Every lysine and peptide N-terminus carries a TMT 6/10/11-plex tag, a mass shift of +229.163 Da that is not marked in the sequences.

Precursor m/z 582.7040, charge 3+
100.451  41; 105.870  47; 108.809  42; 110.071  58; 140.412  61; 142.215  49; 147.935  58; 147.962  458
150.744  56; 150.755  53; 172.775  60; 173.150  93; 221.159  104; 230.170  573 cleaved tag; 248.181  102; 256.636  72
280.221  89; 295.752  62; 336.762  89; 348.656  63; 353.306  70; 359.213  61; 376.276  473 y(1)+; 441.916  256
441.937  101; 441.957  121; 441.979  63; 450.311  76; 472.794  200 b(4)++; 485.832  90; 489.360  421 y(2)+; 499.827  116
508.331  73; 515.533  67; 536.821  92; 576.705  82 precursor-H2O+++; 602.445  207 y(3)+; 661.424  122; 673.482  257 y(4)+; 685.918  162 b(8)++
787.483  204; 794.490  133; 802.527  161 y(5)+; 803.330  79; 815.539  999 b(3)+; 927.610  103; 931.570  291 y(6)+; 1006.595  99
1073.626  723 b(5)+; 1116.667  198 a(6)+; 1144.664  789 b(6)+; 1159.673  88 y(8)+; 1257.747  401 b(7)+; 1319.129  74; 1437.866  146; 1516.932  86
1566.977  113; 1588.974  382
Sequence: KLDEEALLK (0.99)
Elemental formula: C71[13C]12H143N14[15N]3O22 | Precursor error: -0.3 ppm | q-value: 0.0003 | From protein: Spliceosome associated factor 1, recruiter of U4/U6.U5 tri-snRNP (SART1, A0A8C0SMP6) | Taxon: Canis lupus | Measured neutral mass: 1745.090 Da | Order not shown by the fragments: L2-D3

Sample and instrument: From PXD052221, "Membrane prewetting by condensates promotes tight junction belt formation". organism=Canis lupus familiaris. Experimental condition: strain: MDCK-II. The digestion used trypsin. The mass spectrometer used for acquisition was Orbitrap Fusion Lumos.